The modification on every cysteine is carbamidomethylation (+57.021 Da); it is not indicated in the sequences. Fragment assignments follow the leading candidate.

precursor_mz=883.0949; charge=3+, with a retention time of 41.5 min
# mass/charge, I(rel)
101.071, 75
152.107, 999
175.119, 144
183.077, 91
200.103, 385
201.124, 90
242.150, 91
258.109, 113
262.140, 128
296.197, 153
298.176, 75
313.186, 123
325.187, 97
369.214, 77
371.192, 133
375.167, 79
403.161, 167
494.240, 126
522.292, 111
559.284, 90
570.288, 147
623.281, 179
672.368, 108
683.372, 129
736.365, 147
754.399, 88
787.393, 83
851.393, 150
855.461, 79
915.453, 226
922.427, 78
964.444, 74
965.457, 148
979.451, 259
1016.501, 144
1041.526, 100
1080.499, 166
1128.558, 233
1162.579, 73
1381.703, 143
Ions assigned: y1 +R at 175.119, y4 +AM[+15.9949]T at 494.240, y5 +E at 623.281, y6 +I at 736.365, y7 +D at 851.393, y8 +A at 922.427, y9 +G at 979.451, y10 +T at 1080.499, b2 +AQ at 200.103, b3 +L at 313.186, b5 +QE at 570.288, b6 +I at 683.372, y5-CH4SO at 559.284, y6-CH4SO at 672.368, y7-CH4SO at 787.393, y9-CH4SO at 915.453, y10-CH4SO at 1016.501, b2-NH3 at 183.077, internal AAD at 258.109, internal TK[+68.0262]A at 369.214, internal LQE at 371.192, imm. Q at 101.071
Likeliest peptide: AQLQEIAQTK[+68.0262]AADMTGADIEAM[+15.9949]TR
Estimated confidence: 0.99
Alternatives: n/a
Modifications: crotonylation on K10 and oxidation on M22 | Theoretical neutral mass: 2646.2629 Da | Mass error: -0.0 ppm | Share of listed intensity explained: 52% | Bond coverage: 12 of 23 | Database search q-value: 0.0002

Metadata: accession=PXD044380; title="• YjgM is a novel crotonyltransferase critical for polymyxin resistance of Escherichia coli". The sample analysed here came from Escherichia coli. The sample: material: whole-cell protein; genotype: wild type; extract: crotonyl-lysine peptide enrichment. Proteolytic enzyme: trypsin. Note that the data were acquired on Q Exactive with HCD fragmentation.